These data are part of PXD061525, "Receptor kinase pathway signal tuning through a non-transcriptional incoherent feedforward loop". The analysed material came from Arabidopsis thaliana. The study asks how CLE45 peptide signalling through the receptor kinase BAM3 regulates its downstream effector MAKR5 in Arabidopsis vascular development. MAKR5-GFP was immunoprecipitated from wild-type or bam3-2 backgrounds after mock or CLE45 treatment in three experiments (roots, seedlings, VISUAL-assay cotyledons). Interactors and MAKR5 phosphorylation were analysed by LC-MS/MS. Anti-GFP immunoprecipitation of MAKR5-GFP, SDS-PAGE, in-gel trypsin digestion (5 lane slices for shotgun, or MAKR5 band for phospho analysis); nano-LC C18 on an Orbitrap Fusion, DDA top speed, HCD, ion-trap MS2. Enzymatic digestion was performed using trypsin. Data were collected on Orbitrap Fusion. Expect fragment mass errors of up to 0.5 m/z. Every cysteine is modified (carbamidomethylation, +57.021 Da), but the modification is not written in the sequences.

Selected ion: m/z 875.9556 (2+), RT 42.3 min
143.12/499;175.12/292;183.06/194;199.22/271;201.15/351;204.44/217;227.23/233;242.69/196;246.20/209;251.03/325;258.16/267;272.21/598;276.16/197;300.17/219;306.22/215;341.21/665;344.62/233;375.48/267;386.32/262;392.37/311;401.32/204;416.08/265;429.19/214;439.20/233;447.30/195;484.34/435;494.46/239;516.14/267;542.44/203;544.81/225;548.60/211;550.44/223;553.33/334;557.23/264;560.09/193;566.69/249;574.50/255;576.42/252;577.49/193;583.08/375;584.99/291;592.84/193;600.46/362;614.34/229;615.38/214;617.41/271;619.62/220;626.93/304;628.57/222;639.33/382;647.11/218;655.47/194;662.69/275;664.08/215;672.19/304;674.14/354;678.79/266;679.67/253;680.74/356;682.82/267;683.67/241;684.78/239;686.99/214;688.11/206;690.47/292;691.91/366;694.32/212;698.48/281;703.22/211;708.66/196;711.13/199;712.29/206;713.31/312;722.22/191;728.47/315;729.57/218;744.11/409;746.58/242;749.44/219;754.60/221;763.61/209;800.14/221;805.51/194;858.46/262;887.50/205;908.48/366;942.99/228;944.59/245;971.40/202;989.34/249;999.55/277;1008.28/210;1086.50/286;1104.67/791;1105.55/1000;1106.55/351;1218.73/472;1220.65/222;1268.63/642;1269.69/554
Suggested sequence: AAEVYLPTCLAGLSTGK
Posterior probability: 0.98
Not ruled out: none close
Share of listed intensity explained: 9% | Bonds covered: 5 of 16 | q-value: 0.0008 | From protein: AAA-ATPase At1g43910 (At1g43910, Q9LP11) | Location: 78-94 | Species: Arabidopsis thaliana | Order taken from the database: V4-L6, P7-C9, L10-L13, S14-K17
Assignments:
m/z 1104.67: y11
m/z 272.21: b3
m/z 143.12: b2
m/z 392.37: y4
m/z 746.58: y8